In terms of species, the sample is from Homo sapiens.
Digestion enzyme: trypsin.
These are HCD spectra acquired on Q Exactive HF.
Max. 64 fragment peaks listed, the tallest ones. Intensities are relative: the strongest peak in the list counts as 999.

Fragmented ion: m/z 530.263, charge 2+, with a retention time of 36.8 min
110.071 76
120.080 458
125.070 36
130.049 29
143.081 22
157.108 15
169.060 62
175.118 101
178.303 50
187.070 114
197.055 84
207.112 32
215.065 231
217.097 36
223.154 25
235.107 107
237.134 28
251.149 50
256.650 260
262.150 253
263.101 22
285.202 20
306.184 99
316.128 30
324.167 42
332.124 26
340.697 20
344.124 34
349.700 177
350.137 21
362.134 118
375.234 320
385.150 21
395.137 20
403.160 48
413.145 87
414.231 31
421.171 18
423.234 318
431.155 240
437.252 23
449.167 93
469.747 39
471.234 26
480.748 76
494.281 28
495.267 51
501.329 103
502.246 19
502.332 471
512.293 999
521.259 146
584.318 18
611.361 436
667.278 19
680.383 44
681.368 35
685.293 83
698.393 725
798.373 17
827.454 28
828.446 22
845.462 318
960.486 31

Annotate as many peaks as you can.
175.118 y1 +R | 262.150 y2 +S | 375.234 y3 +I | 512.293 y4 +H | 256.650 y4(2+) | 611.361 y5 +V | 306.184 y5(2+) | 698.393 y6 +S | 349.700 y6(2+) | 845.462 y7 +F | 423.234 y7(2+) | 960.486 y8 +D | 480.748 y8(2+) | 215.065 b2 +(ac)-GD | 362.134 b3 +F | 449.167 b4 +S | 685.293 b6 +VH | 798.373 b7 +I | 157.108 y1-H2O | 494.281 y4-H2O | 495.267 y4-NH3 | 680.383 y6-H2O | 681.368 y6-NH3 | 340.697 y6-H2O(2+) | 827.454 y7-H2O | 414.231 y7-H2O(2+) | 197.055 b2-H2O | 344.124 b3-H2O | 431.155 b4-H2O | 667.278 b6-H2O | 187.070 a2 | 421.171 a4 | 521.259 p-H2O(2+) | 207.112 FS-CO internal | 217.097 FS-H2O internal | 223.154 HI-CO internal | 235.107 FS internal | 237.134 VH internal | 251.149 HI internal | 263.101 DF internal | 324.167 SVH internal | 332.124 DFS-H2O internal | 350.137 DFS internal | 437.252 SVHI internal | 471.234 FSVH internal | 110.071 H immonium | 120.080 F immonium

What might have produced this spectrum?
(ac)-GDFSVHISR 0.90

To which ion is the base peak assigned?
At m/z 512.293 the ion is y4, which denotes the last 4 residues (HISR), charge 1+.

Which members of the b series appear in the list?
b2, b3, b4, b6 and b7.

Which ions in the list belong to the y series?
y1, y2, y3, y4, y5, y6, y7 and y8.

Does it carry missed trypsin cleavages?
The peptide contains none.